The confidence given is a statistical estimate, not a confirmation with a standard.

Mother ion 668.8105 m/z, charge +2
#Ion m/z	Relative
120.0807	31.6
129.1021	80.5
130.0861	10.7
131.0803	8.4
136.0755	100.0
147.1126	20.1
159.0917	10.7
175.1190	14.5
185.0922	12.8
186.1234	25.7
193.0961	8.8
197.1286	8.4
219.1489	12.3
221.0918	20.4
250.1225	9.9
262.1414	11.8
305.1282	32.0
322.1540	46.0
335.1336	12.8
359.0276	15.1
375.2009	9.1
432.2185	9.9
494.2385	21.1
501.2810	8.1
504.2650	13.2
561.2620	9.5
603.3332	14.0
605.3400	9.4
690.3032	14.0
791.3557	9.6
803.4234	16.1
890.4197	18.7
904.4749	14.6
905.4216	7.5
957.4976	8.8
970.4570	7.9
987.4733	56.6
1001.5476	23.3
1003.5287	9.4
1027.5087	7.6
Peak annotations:
  136.0755 imm(Y)
  129.1021 y1-H2O+
  987.4733 y9+
  322.1540 a2+
  494.2385 y9++
  147.1126 y1+
  890.4197 y8+
  690.3032 y6+
  185.0922 PS internal
  130.0861 y1-NH3+
  159.0917 imm(W)
  432.2185 y4+
  561.2620 y5+
  375.2009 y3+
  970.4570 y9-NH3+
Plausible peptides:
1. WYPSIEEGNNK - very high
Molecular formula: C60H85N15O20; Mass error: -2.3 ppm; Share of listed intensity explained: 55%; Bonds covered: 7 of 10; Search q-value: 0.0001; Measured neutral mass: 1335.606 Da

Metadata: The sample was taken from Arabidopsis thaliana. Proteolysis: trypsin. Tandem mass spectra were obtained on Orbitrap Exploris 480 by means of HCD fragmentation.